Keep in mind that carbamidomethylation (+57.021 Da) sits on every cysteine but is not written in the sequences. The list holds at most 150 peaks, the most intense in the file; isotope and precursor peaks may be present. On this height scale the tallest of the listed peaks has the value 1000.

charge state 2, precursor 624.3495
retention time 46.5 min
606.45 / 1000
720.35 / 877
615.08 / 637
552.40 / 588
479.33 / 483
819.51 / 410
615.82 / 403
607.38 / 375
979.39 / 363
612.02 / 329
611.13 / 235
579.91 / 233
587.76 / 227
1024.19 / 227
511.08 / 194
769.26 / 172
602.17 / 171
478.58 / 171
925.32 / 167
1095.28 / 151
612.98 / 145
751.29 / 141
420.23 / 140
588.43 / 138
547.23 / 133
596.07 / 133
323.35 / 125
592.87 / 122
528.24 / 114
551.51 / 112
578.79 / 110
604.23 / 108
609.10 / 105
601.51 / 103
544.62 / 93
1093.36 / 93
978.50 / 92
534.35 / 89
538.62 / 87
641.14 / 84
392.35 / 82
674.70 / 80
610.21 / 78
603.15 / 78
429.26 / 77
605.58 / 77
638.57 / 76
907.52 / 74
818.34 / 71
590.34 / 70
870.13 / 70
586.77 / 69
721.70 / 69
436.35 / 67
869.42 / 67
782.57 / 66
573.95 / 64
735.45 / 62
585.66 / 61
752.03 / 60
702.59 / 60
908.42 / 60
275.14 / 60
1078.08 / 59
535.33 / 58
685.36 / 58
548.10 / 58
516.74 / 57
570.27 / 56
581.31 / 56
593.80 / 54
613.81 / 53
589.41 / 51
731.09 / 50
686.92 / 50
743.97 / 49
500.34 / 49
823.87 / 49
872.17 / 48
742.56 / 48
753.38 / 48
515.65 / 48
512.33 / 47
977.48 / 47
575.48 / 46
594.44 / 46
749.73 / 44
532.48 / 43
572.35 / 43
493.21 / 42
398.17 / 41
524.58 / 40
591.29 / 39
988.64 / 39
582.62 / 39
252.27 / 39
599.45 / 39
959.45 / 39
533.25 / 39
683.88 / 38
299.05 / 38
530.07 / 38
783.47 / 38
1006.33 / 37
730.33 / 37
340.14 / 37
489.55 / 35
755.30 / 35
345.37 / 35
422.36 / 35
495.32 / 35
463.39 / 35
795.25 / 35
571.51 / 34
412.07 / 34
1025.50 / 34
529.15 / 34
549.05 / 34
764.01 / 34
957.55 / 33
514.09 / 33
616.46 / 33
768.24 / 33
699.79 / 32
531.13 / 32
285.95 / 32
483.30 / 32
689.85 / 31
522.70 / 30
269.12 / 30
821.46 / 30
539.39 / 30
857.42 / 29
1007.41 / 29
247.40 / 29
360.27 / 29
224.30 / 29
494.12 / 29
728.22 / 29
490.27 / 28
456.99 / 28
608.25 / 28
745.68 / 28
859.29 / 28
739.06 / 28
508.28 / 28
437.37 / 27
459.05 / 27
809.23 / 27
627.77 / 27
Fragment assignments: 323.35 = y3, 479.33 = y5, 720.35 = y7, 819.51 = y8, 979.39 = y9, 1093.36 = y10, 547.23 = y10 2+, 596.07 = y11 2+, 528.24 = b5, 641.14 = b6, 769.26 = b7, 925.32 = b9, 1095.28 = b11, 412.07 = b4-NH3, 511.08 = b5-NH3, 751.29 = b7-H2O, 615.08 = precursor-H2O 2+, 529.15 = b5 isotope
Peptide: GPNCVIQGVVAK(+6.02), 0.99
Modifications: a heavy SILAC label on K12 | Elemental formula: C47[13C]6H92N16O16S | Calculated mass: 1246.6799 Da | Error: +3.6 ppm | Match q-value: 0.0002 | Organism: Mus musculus | Precursor neutral mass: 1246.684 Da | Residues whose order the peaks leave open: G8-V9, V10-A11

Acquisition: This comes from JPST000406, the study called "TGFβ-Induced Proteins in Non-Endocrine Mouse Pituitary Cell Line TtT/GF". The biological source of the sample is Mus musculus. Recorded for this sample: strain: TtT/GF; material: cultured cells; silac mix: vehicle (light) and SB431542 TGFβ receptor I inhibitor (heavy); fraction: fraction 23. Proteolysis was carried out with trypsin. The mass spectrometer was LTQ Orbitrap. Fragment masses are of low resolution, good to about 0.5 m/z.